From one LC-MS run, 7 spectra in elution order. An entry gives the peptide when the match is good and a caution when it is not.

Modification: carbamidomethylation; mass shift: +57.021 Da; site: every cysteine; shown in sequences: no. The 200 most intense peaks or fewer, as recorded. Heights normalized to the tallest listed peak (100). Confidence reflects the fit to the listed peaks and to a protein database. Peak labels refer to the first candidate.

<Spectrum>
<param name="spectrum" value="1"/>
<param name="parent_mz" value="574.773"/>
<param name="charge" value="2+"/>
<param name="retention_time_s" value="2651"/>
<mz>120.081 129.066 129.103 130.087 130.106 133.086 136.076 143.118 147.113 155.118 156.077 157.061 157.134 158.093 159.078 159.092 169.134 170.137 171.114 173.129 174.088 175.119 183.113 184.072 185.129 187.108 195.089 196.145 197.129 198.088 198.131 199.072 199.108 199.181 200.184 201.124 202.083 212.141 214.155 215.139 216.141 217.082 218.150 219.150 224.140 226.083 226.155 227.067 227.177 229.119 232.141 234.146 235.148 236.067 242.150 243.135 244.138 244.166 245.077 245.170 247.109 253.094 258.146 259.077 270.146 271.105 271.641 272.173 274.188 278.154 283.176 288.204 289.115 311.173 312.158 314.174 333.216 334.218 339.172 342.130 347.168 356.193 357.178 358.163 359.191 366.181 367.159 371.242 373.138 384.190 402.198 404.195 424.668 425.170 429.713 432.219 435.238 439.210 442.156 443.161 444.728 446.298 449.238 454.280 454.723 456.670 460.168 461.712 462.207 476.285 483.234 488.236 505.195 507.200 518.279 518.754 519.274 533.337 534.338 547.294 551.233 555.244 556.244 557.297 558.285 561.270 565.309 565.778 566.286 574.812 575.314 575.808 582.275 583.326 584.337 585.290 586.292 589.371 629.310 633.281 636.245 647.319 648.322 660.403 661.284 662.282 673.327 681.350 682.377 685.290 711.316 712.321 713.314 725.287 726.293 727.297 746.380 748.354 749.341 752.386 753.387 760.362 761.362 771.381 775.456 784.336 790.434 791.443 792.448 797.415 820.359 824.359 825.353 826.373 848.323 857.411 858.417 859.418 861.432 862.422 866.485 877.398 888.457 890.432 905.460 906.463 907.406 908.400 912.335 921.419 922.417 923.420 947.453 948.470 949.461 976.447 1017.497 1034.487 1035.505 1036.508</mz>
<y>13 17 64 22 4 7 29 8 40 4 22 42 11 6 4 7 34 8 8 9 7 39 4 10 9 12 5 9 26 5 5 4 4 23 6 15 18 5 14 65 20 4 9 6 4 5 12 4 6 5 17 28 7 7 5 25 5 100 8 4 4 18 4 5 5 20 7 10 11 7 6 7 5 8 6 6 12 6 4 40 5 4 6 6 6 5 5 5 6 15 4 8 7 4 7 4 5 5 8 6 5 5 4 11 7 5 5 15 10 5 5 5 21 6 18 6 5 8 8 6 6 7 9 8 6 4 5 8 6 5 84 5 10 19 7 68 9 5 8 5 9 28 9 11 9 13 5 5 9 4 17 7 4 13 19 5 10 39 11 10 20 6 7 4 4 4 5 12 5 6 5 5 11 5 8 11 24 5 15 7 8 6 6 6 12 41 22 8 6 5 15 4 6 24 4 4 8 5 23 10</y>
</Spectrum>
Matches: unidentified

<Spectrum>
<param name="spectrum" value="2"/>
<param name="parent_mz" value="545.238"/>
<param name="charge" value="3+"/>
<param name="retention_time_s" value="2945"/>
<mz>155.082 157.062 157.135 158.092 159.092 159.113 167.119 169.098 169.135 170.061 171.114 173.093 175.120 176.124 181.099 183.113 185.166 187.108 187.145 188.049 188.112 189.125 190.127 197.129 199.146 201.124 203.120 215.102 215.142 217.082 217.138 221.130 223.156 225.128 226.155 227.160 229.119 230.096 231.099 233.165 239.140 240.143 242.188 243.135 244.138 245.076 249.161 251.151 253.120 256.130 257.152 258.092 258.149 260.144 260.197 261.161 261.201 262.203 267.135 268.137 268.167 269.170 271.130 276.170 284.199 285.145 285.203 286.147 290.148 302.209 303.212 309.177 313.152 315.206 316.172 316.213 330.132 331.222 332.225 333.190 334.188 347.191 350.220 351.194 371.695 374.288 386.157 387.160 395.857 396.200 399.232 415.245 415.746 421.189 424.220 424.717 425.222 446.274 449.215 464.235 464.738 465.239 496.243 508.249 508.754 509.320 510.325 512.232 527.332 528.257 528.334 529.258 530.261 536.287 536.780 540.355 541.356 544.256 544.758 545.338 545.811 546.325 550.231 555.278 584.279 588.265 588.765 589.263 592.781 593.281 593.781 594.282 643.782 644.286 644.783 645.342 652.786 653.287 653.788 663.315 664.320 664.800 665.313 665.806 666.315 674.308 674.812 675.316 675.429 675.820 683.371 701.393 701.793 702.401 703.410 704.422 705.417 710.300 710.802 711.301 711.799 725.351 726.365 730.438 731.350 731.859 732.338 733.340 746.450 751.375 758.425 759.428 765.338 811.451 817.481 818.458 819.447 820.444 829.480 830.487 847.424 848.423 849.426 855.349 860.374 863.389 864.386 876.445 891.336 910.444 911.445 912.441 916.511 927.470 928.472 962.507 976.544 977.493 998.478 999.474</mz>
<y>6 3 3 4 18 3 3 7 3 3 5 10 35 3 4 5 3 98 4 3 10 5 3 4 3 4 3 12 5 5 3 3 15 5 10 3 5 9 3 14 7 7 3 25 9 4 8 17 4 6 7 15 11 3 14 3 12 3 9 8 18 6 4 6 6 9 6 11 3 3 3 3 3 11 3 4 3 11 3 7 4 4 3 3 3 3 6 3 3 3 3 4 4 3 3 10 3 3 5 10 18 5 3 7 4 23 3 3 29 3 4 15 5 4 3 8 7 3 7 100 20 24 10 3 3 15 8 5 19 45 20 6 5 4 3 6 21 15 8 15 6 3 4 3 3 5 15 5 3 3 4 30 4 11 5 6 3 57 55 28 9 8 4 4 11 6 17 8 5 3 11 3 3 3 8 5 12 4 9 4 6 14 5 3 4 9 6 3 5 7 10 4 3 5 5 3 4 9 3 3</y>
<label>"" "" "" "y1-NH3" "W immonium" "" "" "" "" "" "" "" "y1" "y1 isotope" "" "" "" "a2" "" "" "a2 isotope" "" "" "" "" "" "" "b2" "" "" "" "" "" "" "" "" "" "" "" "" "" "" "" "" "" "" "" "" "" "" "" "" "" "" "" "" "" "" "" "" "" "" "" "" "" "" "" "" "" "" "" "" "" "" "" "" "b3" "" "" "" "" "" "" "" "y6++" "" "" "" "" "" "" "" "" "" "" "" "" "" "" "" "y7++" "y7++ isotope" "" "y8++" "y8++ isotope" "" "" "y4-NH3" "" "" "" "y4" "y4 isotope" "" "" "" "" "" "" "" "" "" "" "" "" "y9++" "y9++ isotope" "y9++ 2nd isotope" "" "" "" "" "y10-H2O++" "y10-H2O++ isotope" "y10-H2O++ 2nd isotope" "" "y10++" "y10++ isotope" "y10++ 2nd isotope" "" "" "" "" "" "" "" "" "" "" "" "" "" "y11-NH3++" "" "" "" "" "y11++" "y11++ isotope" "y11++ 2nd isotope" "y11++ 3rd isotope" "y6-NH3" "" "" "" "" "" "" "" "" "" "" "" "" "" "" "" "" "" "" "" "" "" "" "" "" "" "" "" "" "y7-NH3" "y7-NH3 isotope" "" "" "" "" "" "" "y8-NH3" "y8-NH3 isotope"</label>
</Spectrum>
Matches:
1) DVDECSWGRPPCR - strong
Mods: only the fixed ones
Explained intensity: 29%
Bond coverage: 8 of 12
Residues the ladder does not order: D1-V2, G8-R9, P10-C12

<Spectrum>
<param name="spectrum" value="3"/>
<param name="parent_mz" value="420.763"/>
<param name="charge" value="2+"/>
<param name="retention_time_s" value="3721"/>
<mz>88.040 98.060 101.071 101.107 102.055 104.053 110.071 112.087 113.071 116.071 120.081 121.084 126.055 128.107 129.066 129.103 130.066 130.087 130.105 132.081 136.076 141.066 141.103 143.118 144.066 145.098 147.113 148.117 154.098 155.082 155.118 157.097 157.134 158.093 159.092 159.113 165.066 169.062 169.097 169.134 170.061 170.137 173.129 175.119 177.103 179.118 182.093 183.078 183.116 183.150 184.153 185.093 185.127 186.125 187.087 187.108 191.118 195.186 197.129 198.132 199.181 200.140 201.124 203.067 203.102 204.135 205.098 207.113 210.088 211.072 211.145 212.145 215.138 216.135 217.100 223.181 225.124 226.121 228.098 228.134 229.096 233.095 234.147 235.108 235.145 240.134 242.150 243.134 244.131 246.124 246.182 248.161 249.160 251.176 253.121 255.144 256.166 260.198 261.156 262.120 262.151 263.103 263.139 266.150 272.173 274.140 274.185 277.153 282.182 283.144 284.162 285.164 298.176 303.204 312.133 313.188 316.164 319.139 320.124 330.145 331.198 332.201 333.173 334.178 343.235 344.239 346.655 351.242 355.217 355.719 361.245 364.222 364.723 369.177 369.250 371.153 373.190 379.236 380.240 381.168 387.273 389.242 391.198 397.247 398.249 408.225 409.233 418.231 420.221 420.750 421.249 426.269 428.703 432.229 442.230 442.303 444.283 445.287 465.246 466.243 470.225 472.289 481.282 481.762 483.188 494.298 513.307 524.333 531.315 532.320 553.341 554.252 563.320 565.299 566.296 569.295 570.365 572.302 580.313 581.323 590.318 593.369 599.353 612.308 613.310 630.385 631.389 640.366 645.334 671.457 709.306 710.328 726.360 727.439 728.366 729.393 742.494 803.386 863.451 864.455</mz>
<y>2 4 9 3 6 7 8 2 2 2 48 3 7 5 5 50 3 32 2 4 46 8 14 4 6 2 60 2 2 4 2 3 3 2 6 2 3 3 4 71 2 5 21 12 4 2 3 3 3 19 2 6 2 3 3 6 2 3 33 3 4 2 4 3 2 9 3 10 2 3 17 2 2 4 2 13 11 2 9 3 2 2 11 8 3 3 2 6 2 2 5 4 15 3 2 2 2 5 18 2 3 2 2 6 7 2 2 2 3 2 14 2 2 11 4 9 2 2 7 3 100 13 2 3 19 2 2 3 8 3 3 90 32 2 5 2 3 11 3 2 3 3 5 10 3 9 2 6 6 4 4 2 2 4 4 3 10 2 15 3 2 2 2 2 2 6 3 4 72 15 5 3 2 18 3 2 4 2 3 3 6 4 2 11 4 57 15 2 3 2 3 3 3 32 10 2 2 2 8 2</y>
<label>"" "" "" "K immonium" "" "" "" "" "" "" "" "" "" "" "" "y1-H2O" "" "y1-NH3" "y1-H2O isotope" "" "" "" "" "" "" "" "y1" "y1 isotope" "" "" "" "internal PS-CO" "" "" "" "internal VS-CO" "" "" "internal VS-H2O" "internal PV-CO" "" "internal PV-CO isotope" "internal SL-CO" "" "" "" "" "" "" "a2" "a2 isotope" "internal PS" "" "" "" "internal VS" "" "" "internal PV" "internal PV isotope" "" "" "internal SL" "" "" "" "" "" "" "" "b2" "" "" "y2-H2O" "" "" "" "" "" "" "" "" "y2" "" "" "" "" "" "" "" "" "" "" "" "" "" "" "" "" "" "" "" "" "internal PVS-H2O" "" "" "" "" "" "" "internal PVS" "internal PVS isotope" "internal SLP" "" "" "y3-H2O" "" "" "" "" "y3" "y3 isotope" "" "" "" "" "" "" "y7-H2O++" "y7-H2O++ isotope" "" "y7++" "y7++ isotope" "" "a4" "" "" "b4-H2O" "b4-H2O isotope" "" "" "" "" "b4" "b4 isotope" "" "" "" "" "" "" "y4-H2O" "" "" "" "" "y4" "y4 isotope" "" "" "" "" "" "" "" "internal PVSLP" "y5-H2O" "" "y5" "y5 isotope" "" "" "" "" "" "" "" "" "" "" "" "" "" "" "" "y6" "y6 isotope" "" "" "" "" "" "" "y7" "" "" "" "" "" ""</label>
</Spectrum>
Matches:
1) LPVSLPSK - very strong
Mods: none
Explained intensity: 55%
Bond coverage: 7 of 7
Residues the ladder does not order: none

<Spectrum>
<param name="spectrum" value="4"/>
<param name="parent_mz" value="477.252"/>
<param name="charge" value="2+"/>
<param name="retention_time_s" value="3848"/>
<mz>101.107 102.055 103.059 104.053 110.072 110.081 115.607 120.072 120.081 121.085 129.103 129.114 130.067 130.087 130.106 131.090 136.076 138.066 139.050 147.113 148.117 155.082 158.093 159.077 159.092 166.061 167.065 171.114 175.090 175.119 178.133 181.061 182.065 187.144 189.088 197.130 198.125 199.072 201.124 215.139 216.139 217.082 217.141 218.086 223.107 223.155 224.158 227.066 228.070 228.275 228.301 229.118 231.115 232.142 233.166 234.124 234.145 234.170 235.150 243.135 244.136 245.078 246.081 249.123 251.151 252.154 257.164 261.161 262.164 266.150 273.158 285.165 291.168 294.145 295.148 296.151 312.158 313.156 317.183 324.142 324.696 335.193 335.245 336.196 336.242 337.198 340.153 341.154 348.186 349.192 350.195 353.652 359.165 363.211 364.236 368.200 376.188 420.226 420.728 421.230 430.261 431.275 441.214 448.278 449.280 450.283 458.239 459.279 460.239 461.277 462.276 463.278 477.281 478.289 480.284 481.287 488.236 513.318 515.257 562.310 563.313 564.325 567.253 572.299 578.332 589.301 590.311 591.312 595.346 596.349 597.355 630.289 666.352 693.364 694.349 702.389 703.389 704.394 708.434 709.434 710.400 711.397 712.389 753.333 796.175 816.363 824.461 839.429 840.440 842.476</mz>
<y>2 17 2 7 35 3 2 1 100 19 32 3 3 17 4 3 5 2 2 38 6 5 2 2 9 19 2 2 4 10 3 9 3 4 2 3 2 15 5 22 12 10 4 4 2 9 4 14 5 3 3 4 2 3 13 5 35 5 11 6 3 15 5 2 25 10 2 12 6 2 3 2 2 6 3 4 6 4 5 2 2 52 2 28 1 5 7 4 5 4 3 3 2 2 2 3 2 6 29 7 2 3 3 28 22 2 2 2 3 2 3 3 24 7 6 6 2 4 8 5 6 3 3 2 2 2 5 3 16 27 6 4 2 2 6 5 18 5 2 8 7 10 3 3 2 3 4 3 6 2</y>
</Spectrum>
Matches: unknown

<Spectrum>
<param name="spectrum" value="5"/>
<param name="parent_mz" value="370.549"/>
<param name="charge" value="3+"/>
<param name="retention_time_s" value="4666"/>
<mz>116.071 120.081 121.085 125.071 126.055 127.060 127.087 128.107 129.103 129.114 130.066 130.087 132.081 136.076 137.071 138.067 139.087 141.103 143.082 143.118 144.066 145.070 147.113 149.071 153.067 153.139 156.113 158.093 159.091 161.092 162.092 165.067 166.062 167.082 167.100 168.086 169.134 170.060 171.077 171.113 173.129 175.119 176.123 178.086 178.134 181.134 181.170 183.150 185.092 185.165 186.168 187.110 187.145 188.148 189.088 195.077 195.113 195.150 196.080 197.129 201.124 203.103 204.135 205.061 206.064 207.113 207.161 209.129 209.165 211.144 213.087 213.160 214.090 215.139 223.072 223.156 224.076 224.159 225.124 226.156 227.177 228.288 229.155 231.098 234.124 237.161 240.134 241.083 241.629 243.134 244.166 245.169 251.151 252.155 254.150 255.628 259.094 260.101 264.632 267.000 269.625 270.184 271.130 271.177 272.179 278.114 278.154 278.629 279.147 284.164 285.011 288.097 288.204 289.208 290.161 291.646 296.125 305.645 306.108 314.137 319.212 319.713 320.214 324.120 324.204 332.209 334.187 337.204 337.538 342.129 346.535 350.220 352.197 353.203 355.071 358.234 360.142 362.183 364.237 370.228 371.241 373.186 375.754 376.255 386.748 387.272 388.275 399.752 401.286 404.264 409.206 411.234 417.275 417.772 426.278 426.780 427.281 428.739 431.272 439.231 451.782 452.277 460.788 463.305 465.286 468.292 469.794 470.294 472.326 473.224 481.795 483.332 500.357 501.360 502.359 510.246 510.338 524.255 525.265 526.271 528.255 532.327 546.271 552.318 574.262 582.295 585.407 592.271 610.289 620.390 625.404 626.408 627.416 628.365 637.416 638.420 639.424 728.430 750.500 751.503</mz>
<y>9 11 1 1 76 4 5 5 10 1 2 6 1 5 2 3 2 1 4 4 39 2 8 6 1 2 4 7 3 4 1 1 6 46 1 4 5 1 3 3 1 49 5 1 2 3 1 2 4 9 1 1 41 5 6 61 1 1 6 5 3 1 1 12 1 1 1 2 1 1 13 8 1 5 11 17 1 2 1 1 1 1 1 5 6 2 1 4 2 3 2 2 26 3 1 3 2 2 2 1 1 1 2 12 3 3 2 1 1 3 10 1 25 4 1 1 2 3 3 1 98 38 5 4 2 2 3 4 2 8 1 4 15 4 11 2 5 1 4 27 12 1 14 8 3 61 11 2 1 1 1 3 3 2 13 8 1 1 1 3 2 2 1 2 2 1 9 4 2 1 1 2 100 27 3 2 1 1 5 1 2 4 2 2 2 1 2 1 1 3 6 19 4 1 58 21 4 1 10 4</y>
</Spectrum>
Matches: unidentified

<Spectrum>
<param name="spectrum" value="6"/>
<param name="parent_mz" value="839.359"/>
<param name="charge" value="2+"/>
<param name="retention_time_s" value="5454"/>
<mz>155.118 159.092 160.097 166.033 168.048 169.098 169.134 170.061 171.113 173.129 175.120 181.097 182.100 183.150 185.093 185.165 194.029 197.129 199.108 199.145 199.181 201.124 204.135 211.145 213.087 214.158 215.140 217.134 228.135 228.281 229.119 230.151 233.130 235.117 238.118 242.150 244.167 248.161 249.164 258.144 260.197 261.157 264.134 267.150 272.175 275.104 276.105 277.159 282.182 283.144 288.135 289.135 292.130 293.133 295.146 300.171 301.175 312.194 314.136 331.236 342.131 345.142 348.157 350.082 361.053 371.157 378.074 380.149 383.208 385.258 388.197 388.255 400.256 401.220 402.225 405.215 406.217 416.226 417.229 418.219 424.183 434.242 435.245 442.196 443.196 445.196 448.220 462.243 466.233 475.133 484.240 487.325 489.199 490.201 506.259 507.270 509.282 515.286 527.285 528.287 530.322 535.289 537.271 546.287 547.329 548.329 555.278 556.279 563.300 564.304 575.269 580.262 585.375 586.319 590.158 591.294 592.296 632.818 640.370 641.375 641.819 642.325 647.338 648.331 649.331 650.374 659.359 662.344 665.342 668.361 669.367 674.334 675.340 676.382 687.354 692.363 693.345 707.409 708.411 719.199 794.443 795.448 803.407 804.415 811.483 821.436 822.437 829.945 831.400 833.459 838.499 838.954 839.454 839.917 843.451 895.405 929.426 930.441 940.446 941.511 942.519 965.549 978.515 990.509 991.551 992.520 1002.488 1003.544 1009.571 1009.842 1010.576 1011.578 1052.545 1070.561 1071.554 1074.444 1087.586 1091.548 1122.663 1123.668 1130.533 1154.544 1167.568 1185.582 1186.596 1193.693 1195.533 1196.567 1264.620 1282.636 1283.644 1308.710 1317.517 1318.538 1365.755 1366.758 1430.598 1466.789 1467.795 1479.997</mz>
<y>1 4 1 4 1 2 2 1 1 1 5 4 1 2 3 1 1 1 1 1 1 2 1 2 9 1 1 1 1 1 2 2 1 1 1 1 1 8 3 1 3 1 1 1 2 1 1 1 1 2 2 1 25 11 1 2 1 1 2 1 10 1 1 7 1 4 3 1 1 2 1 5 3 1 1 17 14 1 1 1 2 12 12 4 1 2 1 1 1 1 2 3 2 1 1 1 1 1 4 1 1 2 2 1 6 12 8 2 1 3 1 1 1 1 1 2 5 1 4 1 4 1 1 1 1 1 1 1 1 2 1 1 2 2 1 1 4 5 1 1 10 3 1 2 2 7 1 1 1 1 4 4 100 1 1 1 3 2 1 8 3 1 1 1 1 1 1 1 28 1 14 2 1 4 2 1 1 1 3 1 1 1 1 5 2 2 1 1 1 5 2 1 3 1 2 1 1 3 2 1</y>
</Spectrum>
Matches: not identified

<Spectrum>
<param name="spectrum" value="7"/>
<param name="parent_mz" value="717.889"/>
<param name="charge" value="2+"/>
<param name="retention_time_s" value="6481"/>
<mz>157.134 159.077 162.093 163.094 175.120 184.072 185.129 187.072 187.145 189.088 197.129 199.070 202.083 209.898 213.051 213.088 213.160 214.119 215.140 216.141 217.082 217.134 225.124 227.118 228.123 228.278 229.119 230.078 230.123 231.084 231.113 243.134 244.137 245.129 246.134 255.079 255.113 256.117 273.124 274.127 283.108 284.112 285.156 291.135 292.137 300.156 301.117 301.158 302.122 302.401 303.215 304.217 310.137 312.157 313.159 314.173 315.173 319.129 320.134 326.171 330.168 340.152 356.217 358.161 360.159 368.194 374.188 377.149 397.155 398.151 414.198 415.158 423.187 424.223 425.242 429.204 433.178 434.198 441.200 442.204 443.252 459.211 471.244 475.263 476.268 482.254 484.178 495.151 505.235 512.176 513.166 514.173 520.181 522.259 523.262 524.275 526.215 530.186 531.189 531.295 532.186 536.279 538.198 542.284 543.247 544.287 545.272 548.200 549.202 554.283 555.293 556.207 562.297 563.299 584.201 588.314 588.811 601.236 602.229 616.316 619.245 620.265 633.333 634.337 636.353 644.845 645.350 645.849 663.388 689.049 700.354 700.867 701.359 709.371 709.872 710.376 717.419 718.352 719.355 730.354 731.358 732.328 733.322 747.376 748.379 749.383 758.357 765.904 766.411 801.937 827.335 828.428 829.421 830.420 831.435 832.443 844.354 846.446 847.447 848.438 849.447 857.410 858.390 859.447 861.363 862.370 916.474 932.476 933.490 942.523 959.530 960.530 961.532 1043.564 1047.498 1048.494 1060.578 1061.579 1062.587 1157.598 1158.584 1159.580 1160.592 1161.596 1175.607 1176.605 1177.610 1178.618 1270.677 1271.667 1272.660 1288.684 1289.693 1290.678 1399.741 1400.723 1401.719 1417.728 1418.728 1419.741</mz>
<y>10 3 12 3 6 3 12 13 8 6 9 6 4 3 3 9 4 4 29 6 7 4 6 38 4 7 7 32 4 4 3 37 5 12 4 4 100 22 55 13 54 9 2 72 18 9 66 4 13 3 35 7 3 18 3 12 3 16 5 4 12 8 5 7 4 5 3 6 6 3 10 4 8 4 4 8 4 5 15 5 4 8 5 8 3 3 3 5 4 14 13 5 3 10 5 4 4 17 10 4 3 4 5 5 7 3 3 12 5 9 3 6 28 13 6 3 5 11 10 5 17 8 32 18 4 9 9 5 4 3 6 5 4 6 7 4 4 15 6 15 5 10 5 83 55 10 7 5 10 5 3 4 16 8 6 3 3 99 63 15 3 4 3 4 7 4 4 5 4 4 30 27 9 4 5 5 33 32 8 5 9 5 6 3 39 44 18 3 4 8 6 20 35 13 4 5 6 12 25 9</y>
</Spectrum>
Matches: not identified

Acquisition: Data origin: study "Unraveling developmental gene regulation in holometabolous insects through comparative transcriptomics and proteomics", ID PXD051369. Species sampled: Bombyx mori. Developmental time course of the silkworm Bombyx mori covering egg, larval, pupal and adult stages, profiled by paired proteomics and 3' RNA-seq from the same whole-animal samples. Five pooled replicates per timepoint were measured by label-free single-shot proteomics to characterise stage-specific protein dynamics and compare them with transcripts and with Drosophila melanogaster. Sample conditions: material: whole animal; time: pupa, day 3 post-pupation; stage: pupa. The digestion used trypsin. The peptide ions were fragmented by HCD; the mass spectrometer was Orbitrap Exploris 480.